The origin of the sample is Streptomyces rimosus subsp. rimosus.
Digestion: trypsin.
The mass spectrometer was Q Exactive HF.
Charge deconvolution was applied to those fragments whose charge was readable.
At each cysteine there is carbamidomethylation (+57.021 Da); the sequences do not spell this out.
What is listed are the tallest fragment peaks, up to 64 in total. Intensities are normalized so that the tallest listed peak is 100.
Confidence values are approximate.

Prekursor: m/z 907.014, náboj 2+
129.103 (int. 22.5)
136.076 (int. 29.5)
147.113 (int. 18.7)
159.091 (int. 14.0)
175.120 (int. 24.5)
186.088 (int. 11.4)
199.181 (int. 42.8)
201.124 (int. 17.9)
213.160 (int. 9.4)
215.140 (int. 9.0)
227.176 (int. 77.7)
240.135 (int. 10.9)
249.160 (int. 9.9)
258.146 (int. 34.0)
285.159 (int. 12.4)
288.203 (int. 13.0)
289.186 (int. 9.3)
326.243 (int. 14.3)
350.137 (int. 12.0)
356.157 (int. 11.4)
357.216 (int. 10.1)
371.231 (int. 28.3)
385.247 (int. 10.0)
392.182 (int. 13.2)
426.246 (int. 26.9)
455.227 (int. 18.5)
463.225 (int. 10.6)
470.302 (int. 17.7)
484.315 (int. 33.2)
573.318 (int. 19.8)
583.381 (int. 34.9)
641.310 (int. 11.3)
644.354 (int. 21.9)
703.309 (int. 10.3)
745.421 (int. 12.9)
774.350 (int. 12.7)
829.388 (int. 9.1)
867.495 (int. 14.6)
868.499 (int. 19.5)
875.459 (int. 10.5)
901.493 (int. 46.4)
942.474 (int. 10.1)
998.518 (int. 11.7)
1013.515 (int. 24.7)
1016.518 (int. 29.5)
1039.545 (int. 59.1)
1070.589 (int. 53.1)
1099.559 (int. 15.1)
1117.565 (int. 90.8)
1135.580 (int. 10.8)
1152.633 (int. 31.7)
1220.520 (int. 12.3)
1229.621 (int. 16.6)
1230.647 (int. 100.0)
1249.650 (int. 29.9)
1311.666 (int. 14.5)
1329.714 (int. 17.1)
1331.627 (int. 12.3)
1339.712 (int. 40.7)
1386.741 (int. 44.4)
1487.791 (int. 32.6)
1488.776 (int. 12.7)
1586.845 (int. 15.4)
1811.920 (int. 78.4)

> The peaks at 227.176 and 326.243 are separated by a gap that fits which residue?
That is a gap of 99.067, so it matches valine (V) (residue mass 99.068).

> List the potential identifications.
ILVTGVITDGSIAFHAAK
Probability: 99%

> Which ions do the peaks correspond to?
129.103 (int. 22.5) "y1-H2O"
136.076 (int. 29.5) "unassigned"
147.113 (int. 18.7) "y1"
159.091 (int. 14.0) "unassigned"
175.120 (int. 24.5) "unassigned"
186.088 (int. 11.4) "unassigned"
199.181 (int. 42.8) "a2"
201.124 (int. 17.9) "y2-NH3"
213.160 (int. 9.4) "LV internal"
215.140 (int. 9.0) "IT internal"
227.176 (int. 77.7) "b2"
240.135 (int. 10.9) "VTG-H2O internal"
249.160 (int. 9.9) "unassigned"
258.146 (int. 34.0) "VTG internal"
285.159 (int. 12.4) "unassigned"
288.203 (int. 13.0) "unassigned"
289.186 (int. 9.3) "y3"
326.243 (int. 14.3) "b3"
350.137 (int. 12.0) "unassigned"
356.157 (int. 11.4) "unassigned"
357.216 (int. 10.1) "VTGV internal"
371.231 (int. 28.3) "LVTG internal"
385.247 (int. 10.0) "unassigned"
392.182 (int. 13.2) "unassigned"
426.246 (int. 26.9) "y4"
455.227 (int. 18.5) "unassigned"
463.225 (int. 10.6) "unassigned"
470.302 (int. 17.7) "unassigned"
484.315 (int. 33.2) "b5"
573.318 (int. 19.8) "y5"
583.381 (int. 34.9) "b6"
641.310 (int. 11.3) "unassigned"
644.354 (int. 21.9) "y6"
703.309 (int. 10.3) "unassigned"
745.421 (int. 12.9) "unassigned"
774.350 (int. 12.7) "unassigned"
829.388 (int. 9.1) "unassigned"
867.495 (int. 14.6) "unassigned"
868.499 (int. 19.5) "unassigned"
875.459 (int. 10.5) "unassigned"
901.493 (int. 46.4) "y9"
942.474 (int. 10.1) "unassigned"
998.518 (int. 11.7) "y10-H2O"
1013.515 (int. 24.7) "unassigned"
1016.518 (int. 29.5) "y10"
1039.545 (int. 59.1) "unassigned"
1070.589 (int. 53.1) "unassigned"
1099.559 (int. 15.1) "y11-H2O"
1117.565 (int. 90.8) "y11"
1135.580 (int. 10.8) "unassigned"
1152.633 (int. 31.7) "unassigned"
1220.520 (int. 12.3) "unassigned"
1229.621 (int. 16.6) "unassigned"
1230.647 (int. 100.0) "y12"
1249.650 (int. 29.9) "unassigned"
1311.666 (int. 14.5) "unassigned"
1329.714 (int. 17.1) "y13"
1331.627 (int. 12.3) "unassigned"
1339.712 (int. 40.7) "unassigned"
1386.741 (int. 44.4) "y14"
1487.791 (int. 32.6) "y15"
1488.776 (int. 12.7) "unassigned"
1586.845 (int. 15.4) "y16"
1811.920 (int. 78.4) "unassigned"

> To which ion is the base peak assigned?
m/z 1230.647 = y12; the last 12 residues (ITDGSIAFHAAK), charge 1+.